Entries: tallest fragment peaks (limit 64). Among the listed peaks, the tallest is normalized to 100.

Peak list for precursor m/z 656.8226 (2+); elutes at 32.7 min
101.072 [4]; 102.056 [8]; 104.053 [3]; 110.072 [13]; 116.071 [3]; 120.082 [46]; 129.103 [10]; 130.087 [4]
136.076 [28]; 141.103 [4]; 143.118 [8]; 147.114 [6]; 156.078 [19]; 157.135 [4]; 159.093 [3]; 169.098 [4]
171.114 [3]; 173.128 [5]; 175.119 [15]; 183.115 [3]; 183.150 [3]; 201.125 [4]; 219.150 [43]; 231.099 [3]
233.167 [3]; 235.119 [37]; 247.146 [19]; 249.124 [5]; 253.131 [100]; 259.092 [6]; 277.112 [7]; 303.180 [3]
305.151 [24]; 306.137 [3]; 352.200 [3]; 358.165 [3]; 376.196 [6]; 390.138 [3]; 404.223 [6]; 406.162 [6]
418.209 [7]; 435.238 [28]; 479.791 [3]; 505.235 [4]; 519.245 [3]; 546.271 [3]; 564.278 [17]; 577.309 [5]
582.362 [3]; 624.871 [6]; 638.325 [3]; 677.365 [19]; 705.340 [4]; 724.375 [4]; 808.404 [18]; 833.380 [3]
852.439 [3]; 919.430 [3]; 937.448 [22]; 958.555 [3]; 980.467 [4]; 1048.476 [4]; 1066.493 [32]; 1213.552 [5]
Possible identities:
#1 VFEEMIEPYR 0.99
Mods: none; Mass error: +10.4 ppm; Matched intensity: 49%; Bonds covered: 8 of 9; Order not shown by the fragments: P8-Y9
Ions assigned: 102.056 Imm-E | 104.053 Imm-M | 120.082 Imm-F | 136.076 Imm-Y | 175.119 y(1) | 219.150 a(2) | 231.099 int(EE-28) | 247.146 b(2) | 259.092 int(EE) | 406.162 int(FEE) | 418.209 y(3)-17 | 435.238 y(3) | 505.235 b(4) | 546.271 y(4)-18 | 564.278 y(4) | 677.365 y(5) | 808.404 y(6) | 919.430 y(7)-18 | 937.448 y(7) | 1048.476 y(8)-18 | 1066.493 y(8) | 1213.552 y(9)

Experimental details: The sample comes from Homo sapiens. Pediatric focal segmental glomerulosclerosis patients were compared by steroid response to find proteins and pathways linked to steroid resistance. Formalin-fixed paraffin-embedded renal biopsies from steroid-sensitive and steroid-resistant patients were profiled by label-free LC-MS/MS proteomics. Sample details: material: kidney biopsy, formalin-fixed paraffin-embedded; clinical group: focal segmental glomerulosclerosis (children). The enzyme used for digestion was trypsin. Note that the data were acquired on Q Exactive HF with HCD fragmentation.